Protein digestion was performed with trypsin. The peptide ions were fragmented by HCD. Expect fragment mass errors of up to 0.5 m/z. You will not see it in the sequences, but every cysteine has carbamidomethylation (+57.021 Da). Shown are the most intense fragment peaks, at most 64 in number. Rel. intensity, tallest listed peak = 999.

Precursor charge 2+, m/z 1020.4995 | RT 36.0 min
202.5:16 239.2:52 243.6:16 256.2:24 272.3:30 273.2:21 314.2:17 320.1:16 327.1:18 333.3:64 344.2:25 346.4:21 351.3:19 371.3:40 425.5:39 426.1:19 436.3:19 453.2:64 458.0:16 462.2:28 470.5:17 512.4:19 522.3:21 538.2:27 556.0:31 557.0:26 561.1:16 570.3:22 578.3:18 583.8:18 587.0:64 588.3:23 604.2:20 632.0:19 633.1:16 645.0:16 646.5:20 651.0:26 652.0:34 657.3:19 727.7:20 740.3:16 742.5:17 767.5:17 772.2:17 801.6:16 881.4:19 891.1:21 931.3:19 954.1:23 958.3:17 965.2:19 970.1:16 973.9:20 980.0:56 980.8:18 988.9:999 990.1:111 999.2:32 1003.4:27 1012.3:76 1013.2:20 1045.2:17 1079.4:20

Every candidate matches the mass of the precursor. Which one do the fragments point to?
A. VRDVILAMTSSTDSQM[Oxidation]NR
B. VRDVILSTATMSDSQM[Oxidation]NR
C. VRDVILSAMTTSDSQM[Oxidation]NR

Answer A: VRDVILAMTSSTDSQM[Oxidation]NR. Matches among the b and y ions: 10 for A, 7 for B and 7 for C.

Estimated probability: 0.95
Ion assignments: b2 = 256.2, b4-NH3 = 453.2, y5 = 651.0, y8 = 954.1, b9 = 999.2